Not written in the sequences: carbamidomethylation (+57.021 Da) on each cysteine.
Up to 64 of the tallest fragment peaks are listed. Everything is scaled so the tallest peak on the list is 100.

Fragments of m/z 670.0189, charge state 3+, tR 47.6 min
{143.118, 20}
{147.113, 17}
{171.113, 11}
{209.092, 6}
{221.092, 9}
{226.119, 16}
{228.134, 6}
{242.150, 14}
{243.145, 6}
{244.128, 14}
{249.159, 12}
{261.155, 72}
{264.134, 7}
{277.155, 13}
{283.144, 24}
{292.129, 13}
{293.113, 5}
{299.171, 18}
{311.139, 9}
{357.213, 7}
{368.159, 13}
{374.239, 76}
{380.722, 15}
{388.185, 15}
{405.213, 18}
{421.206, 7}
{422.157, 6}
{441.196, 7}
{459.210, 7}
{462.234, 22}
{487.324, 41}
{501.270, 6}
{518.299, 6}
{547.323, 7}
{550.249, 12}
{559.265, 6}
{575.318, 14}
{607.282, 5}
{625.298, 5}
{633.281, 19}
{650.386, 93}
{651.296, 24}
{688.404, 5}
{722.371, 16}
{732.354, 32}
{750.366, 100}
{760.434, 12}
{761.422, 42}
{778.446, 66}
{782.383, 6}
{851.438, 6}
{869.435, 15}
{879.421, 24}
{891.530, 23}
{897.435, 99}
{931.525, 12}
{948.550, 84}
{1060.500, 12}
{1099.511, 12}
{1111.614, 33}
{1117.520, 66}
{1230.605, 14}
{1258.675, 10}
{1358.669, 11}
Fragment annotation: b6 (750.366); b7 (897.435); y5 (650.386); y8 (948.550); y3 (374.239); y2 (261.155); b9 (1117.520); y6 (778.446); y6-NH3 (761.422); y4 (487.324); y9 (1111.614); b6-H2O (732.354); FY-CO internal (283.144); b7-H2O (879.421); b5 (651.296); y7 (891.530); YGLQ internal (462.234); GL-CO internal (143.118); GLQ internal (299.171); LQY internal (405.213); y1 (147.113); a6 (722.371); a7 (869.435); LQ internal (242.150); y2-NH3 (244.128); b10 (1230.605); FYG internal (368.159); YI internal (277.155); QY internal (292.129); YI-CO internal (249.159); b4 (550.249); b9-H2O (1099.511); y8-NH3 (931.525); b8 (1060.500); GL internal (171.113); b11 (1358.669); y10 (1258.675); YG internal (221.092); FY internal (311.139); y3-NH3 (357.213); EETV internal (459.210); b3 (421.206); QY-CO internal (264.134); y2-H2O (243.145); LQYI internal (518.299); YEE internal (422.157); LN internal (228.134); b9 2+ (559.265); YE internal (293.113)
First choice: KYEETVFYGLQYILNK
Certainty: firm
Competing matches: n/a
Modifications: none
Precursor mass error: -0.2 ppm
Cleavages seen: 13 of 15
Taxon: Homo sapiens

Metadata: The biological source of the sample is Homo sapiens. Experimental condition: run type: fraction series; strain: MHCC97H; material: cells; health: hepatocellular carcinoma; method: Q Exactive, data-dependent LC-MS/MS; fraction: fraction 17. Dissociation method: HCD.